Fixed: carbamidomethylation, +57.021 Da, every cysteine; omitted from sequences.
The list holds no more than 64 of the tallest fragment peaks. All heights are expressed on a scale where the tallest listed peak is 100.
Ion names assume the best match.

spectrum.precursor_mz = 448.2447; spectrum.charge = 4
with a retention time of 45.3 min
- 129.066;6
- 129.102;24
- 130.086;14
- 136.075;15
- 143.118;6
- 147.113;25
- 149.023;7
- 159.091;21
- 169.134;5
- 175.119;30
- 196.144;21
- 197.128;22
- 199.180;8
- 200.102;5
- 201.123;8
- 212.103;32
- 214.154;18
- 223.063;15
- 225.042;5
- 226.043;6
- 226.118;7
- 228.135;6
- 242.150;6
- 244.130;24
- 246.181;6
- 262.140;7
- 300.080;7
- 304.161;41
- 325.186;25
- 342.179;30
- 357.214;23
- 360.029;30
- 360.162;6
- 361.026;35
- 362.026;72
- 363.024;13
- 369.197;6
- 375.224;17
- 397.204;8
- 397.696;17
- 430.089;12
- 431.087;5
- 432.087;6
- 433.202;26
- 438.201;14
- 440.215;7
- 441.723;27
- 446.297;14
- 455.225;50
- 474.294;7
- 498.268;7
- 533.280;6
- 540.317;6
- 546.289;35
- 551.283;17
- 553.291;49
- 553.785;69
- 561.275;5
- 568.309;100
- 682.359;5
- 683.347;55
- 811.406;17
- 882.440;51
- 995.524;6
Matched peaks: y1+ 175.12 | y2+ 304.16 | y3+ 433.20 | y4+ 546.29 | y5+ 683.35 | y5++ 342.18 | y6+ 811.41 | y7+ 882.44 | y7++ 441.72 | y8+ 995.52 | y8++ 498.27 | b2+ 244.13 | b4+ 455.23 | b5+ 568.31 | y6-H2O++ 397.20 | y6-NH3++ 397.70 | y9-H2O++ 553.29 | y9-NH3++ 553.79 | b2-H2O+ 226.12 | b4-NH3+ 438.20 | b5-NH3+ 551.28 | b6-H2O++ 325.19 | a5+ 540.32 | internal AQ 200.10 | internal PN 212.10 | internal QI-CO 214.15 | internal NL 228.14 | internal QI 242.15 | internal DPNL 440.22
Proposed sequence: KDPNLVQIAQHIEER, probability 99%
PTMs: none | Chemical formula: C77H128N24O25 | Monoisotopic mass: 1788.9482 Da | Precursor error: +0.8 ppm | Bond coverage: 11 of 14 | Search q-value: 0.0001 | Organism: Toxoplasma gondii

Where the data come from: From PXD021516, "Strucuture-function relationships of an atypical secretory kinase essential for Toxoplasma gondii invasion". Species sampled: Toxoplasma gondii GT1. Digest: trypsin. The instrument used was Q Exactive Plus.